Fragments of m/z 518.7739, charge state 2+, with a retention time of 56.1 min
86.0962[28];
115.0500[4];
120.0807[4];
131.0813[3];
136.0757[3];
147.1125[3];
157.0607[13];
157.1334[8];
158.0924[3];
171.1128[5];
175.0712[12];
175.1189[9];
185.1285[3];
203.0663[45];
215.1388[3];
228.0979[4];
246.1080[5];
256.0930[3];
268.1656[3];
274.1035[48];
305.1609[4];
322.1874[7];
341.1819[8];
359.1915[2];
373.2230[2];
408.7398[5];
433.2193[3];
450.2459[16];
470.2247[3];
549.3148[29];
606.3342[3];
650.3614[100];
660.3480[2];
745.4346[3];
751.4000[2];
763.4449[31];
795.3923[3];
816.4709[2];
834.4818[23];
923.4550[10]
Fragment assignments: 86.0962 [imm(L/I)]; 120.0807 [imm(F)]; 157.1334 [internal-AL-CO]; 158.0924 [y1-NH3]; 175.0712 [a2]; 175.1189 [y1]; 185.1285 [internal-AL]; 203.0663 [b2]; 215.1388 [internal-LT]; 246.1080 [a3]; 256.0930 [b3-H2O]; 274.1035 [b3]; 305.1609 [y2-NH3]; 322.1874 [y2]; 373.2230 [y6-H2O^2+]; 408.7398 [y7-H2O^2+]; 433.2193 [y3-NH3]; 450.2459 [y3]; 470.2247 [b5-H2O]; 549.3148 [y4]; 650.3614 [y5]; 745.4346 [y6-H2O]; 763.4449 [y6]; 816.4709 [y7-H2O]; 834.4818 [y7]
Possible peptides: {"SDALTVQFR": "secure, 99%"}
Elemental formula: C45H73N13O15
Calculated monoisotopic mass: 1035.5349 Da
Precursor mass error: -1.6 ppm
Share of listed intensity explained: 85%
Backbone bonds with an ion: 7 of 8
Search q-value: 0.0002
Organism: Arabidopsis thaliana
Measured neutral mass: 1035.533 Da
Residues whose order the peaks leave open: S1-D2

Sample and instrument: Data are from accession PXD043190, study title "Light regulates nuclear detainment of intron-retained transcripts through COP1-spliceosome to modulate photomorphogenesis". Source organism: Arabidopsis thaliana. Experimental condition: genotype: DCS3 overexpression (HA tag); treatment: immunoprecipitation bait DCS3 (HA tag). Digestion protease: trypsin. The measurements used Orbitrap Fusion as the mass spectrometer and HCD for fragmentation.